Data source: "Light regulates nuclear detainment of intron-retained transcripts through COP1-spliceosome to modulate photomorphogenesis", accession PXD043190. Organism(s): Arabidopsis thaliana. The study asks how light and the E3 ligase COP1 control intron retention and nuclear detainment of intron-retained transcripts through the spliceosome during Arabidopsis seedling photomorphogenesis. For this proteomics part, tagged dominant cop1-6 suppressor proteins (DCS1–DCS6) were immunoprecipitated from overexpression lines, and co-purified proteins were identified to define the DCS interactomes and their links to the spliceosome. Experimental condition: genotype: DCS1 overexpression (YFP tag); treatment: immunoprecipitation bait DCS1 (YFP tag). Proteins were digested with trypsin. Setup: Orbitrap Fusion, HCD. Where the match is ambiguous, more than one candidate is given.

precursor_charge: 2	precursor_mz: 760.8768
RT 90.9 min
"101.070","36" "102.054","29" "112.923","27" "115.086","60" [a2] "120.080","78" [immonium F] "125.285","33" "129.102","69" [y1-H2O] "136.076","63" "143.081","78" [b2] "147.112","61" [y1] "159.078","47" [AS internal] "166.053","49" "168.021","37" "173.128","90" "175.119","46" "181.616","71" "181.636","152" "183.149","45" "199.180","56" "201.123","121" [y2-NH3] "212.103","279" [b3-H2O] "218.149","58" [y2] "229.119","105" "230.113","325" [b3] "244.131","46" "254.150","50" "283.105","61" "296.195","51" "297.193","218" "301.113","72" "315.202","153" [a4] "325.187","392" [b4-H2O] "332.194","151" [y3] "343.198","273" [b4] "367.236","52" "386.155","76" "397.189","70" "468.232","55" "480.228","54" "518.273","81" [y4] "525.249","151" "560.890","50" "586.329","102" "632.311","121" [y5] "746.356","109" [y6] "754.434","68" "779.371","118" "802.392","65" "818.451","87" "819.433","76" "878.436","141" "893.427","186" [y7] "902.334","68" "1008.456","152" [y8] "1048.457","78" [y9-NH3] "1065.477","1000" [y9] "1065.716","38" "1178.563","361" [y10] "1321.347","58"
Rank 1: AASLIGDFNNWNAK (prob. 99%)
Modified residues: none | Share of listed intensity explained: 61% | Measured neutral mass: 1519.739 Da